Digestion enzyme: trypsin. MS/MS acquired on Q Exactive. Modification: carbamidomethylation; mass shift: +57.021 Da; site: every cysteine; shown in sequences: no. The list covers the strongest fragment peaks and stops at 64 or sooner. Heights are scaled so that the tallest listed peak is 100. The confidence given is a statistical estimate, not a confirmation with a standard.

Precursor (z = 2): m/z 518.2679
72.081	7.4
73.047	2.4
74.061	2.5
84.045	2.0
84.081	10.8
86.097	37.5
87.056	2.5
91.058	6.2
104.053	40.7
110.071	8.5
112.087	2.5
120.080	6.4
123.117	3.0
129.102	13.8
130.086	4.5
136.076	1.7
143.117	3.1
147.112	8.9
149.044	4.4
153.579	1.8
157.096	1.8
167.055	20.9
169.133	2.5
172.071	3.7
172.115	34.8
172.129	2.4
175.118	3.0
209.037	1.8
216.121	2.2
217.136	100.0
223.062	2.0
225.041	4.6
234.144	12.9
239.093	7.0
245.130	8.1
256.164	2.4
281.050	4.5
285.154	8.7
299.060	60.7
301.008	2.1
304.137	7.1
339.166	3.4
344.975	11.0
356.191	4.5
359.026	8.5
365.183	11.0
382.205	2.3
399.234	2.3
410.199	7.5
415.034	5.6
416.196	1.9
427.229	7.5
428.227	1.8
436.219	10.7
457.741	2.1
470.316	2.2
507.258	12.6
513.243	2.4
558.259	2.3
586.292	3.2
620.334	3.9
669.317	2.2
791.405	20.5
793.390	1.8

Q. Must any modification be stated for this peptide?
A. No modification to report.

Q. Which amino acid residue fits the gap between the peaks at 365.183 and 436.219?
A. The residue matching the gap of 71.036 is alanine (A), residue mass 71.037.

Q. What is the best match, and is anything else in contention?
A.
- MIGNIAAMSK (99%)

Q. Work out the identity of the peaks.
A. {"y1": 147.112, "y2": 234.144, "y3": 365.183, "y4": 436.219, "y5": 507.258, "y8": 791.405, "b2": 245.130, "b4": 416.196, "y1-H2O": 129.102, "y1-NH3": 130.086, "a2": 217.136, "GN internal": 172.071, "IAA internal": 256.164, "IGN internal": 285.154, "GNIA internal": 356.191, "imm(K-NH3)": 84.081, "imm(L/I)": 86.097, "imm(N)": 87.056, "imm(M)": 104.053}

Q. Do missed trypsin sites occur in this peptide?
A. No missed sites.

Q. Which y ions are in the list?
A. y1, y2, y3, y4, y5 and y8.

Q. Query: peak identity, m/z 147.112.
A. The signal at m/z 147.112 corresponds to y1, namely the last residue (K), charge 1+.